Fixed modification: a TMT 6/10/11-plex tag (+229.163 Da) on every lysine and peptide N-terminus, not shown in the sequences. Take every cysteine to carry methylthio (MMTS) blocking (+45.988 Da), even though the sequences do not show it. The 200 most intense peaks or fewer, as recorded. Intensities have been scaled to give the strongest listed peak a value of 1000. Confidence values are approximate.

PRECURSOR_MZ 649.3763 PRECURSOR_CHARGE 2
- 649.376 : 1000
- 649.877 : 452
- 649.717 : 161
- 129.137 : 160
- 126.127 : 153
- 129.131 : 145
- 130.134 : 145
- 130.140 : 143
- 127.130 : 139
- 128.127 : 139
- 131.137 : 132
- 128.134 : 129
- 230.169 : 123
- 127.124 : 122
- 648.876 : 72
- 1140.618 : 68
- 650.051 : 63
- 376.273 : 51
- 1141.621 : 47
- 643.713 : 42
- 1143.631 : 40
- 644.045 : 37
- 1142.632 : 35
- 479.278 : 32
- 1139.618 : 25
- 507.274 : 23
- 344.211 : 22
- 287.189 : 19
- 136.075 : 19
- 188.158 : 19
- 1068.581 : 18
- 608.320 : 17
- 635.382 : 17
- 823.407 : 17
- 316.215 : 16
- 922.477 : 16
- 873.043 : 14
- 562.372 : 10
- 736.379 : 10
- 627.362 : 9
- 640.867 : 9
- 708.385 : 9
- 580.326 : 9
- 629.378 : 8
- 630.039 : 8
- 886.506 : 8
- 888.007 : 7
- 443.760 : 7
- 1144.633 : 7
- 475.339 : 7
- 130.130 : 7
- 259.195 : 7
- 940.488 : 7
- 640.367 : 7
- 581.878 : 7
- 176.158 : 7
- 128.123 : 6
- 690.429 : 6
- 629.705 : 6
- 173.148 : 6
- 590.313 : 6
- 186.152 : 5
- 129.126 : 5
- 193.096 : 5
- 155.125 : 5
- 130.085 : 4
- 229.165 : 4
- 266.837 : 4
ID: GGYTQSVK [high, 99%]
Modifications: only the fixed ones | Chemical formula: C52[13C]8H98N12[15N]2O17 | Theoretical neutral mass: 1296.7443 Da | Mass error: -4.8 ppm | Intensity explained: 81% | Cleavages seen: 7 of 7 | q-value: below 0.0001 | Precursor neutral mass: 1296.738 Da
Peak labels:
126.127	reporter
127.124	reporter
127.130	reporter
128.123	reporter
128.127	reporter
128.134	reporter
129.126	reporter
129.131	reporter
129.137	reporter
130.130	reporter
130.134	reporter
130.140	reporter
131.137	reporter
136.075	imm. Y
230.169	tag ion
259.195	a1
287.189	b1
316.215	a2
344.211	b2
376.273	y1
475.339	y2
479.278	a3
507.274	b3
562.372	y3
580.326	a4
590.313	b4-H2O
608.320	b4
640.367	prec-H2O 2+
640.867	prec-NH3 2+
649.376	prec 2+
649.877	prec 2+ 13C
690.429	y4
708.385	a5
736.379	b5
823.407	b6
922.477	b7

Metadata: The study covers Mus musculus and Rattus norvegicus. The study asks how soluble guanylyl cyclase (GC1) alpha subunit transfers nitrosothiols to other proteins (transnitrosation) under oxidative stress, including to oxidized thioredoxin 1 and RhoA. Cysteine S-nitrosation targets were identified by TMT-labelled quantitative proteomics with biotin-switch enrichment of modified peptides. The digesting enzyme was trypsin. What were the spectra measured on? Q Exactive HF.